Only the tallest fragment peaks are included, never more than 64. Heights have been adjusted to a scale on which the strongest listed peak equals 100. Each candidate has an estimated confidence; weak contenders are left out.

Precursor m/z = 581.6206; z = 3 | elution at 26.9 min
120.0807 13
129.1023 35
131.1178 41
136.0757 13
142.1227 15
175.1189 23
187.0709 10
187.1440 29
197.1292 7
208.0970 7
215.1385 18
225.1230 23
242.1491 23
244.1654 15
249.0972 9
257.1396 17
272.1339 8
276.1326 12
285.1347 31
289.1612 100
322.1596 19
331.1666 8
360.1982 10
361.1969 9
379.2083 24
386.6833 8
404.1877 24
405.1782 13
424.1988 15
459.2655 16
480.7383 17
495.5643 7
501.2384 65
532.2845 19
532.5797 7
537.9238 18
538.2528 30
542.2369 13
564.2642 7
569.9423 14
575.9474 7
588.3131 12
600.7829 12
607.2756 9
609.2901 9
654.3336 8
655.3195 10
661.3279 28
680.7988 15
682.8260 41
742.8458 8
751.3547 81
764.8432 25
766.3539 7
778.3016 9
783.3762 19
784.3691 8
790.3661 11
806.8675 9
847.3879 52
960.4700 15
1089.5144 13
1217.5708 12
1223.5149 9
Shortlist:
1) LQHFQELGEEKDNR, secure, 99%
Mods: none
Formula: C74H115N23O26
Calculated monoisotopic mass: 1741.8384 Da
Mass error: +0.9 ppm
Intensity explained: 68%
Bonds covered: 12 of 13
Protein: Golgin subfamily A member 4 (GOLGA4, Q13439)
Protein positions: 1566-1579
Organism: Homo sapiens
Order not fixed by the main ion series: L1-Q2
Fragment annotation:
y(1)	175.1189
y(2)	289.1612
y(3)	404.1877
y(4)	532.2845
y(5)	661.3279
y(5)++	331.1666
y(6)	790.3661
y(7)	847.3879
y(7)++	424.1988
y(8)	960.4700
y(8)++	480.7383
y(9)	1089.5144
y(10)	1217.5708
y(10)++	609.2901
y(11)++	682.8260
y(12)++	751.3547
y(12)+++	501.2384
b(2)	242.1491
b(3)	379.2083
b(5)	654.3336
b(6)	783.3762
y(2)-NH3	272.1339
y(5)-H2O++	322.1596
y(6)-H2O++	386.6833
y(10)-NH3++	600.7829
y(12)-NH3++	742.8458
y(13)-NH3++	806.8675
b(2)-NH3	225.1230
b(3)-H2O	361.1969
b(6)-NH3	766.3539
precursor-NH3+++	575.9474
int. GE	187.0709
int. HF-CO	257.1396
int. FQ	276.1326
int. HF	285.1347
int. FQE	405.1782
int. HFQE	542.2369
immonium F	120.0807

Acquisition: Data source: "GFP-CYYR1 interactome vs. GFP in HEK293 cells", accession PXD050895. Origin (species): Homo sapiens. Sample conditions: strain: HEK293; material: cell lysate; extract: GFP-Trap affinity pull-down. Proteolytic enzyme: trypsin. Fragment spectra were generated by HCD and measured on Q Exactive HF-X.